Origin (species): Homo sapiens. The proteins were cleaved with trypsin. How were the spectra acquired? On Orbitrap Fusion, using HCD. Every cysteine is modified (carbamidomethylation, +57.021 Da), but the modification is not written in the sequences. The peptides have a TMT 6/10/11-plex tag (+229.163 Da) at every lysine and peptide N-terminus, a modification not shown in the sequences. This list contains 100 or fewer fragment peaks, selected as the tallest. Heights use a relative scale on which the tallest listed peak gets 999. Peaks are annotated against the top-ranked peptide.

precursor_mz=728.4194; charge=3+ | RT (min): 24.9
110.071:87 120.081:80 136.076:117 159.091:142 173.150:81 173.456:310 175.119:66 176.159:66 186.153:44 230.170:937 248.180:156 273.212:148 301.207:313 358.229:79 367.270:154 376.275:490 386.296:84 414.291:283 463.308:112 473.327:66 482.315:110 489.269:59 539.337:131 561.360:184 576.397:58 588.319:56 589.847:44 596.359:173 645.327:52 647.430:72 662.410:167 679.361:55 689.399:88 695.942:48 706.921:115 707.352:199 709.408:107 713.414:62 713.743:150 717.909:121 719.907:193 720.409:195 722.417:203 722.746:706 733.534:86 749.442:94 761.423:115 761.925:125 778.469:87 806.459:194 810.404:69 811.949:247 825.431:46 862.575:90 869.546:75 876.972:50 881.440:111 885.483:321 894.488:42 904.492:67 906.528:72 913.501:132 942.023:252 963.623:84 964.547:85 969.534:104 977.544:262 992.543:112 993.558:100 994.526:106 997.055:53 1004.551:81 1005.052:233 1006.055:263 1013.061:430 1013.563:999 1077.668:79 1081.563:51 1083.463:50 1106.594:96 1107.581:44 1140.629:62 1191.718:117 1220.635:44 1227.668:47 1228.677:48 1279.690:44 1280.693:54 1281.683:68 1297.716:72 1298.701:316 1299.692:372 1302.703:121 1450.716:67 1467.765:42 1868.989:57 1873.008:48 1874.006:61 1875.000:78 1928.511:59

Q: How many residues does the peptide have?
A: Its length is 13 residues.

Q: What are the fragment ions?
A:
376.275: y1
733.534: y2
367.270: y2++
862.575: y3
963.623: y4
482.315: y4++
1077.668: y5
539.337: y5++
1191.718: y6
596.359: y6++
689.399: y7++
717.909: y8++
761.423: y9++
811.949: y10++
885.483: y11++
942.023: y12++
301.207: b1
414.291: b2
561.360: b3
662.410: b4
749.442: b5
806.459: b6
992.543: b7
1220.635: b9
1450.716: b11
904.492: b12++
876.972: y11-NH3++
273.212: a1
386.296: a2
778.469: a6
964.547: a7
722.417: parent-H2O+++
722.746: parent-NH3+++
120.081: immonium F
159.091: immonium W
230.170: whole tag
761.925: y9++ iso1

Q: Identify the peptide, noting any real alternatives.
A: {"ALFTSGWNNTEKK": "very strong"}

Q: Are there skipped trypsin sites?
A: The sequence shows 1: after K12.

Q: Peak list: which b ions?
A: b1, b2, b3, b4, b5, b6, b7, b9, b11 and b12.

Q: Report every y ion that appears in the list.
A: y1, y2, y3, y4, y5, y6, y7, y8, y9, y10, y11 and y12.